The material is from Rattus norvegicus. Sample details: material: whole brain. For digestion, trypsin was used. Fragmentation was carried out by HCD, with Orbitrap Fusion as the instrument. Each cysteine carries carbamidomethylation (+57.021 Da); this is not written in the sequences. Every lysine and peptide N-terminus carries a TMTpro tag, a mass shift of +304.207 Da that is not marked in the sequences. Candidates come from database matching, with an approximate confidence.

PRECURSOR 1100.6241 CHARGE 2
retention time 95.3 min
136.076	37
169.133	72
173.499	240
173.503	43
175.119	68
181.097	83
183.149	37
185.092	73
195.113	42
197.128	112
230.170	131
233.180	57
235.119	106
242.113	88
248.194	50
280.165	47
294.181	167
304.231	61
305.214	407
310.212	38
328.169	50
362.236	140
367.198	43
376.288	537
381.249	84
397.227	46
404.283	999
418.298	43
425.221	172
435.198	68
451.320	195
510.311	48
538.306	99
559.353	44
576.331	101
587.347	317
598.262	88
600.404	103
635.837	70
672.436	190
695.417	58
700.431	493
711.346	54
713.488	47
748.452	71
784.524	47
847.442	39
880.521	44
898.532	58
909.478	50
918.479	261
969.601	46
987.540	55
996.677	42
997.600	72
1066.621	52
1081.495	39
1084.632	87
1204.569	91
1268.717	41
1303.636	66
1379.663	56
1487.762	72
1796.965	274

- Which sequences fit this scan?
  VPVIALVGNDAGWTQISR, firm

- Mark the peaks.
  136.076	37 ?
169.133	72 ?
173.499	240 ?
173.503	43 ?
175.119	68 y1
181.097	83 ?
183.149	37 ?
185.092	73 ?
195.113	42 ?
197.128	112 ?
230.170	131 ?
233.180	57 ?
235.119	106 ?
242.113	88 ?
248.194	50 ?
280.165	47 ?
294.181	167 ?
304.231	61 ?
305.214	407 intact tag
310.212	38 int(PVI)
328.169	50 ?
362.236	140 ?
367.198	43 ?
376.288	537 a1
381.249	84 int(PVIA)
397.227	46 ?
404.283	999 b1
418.298	43 ?
425.221	172 ?
435.198	68 ?
451.320	195 ?
510.311	48 ?
538.306	99 ?
559.353	44 ?
576.331	101 ?
587.347	317 ?
598.262	88 ?
600.404	103 b3
635.837	70 ?
672.436	190 ?
695.417	58 ?
700.431	493 ?
711.346	54 ?
713.488	47 b4
748.452	71 ?
784.524	47 b5
847.442	39 y7
880.521	44 ?
898.532	58 ?
909.478	50 ?
918.479	261 y8
969.601	46 ?
987.540	55 ?
996.677	42 b7
997.600	72 ?
1066.621	52 ?
1081.495	39 ?
1084.632	87 ?
1204.569	91 y11
1268.717	41 ?
1303.636	66 y12
1379.663	56 ?
1487.762	72 y14
1796.965	274 y17

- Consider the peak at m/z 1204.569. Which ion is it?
  You are looking at y11 at m/z 1204.569, which corresponds to the last 11 residues (GNDAGWTQISR), charge 1+.

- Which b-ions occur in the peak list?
  b1, b3, b4, b5 and b7.

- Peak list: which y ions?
  y1, y7, y8, y11, y12, y14 and y17.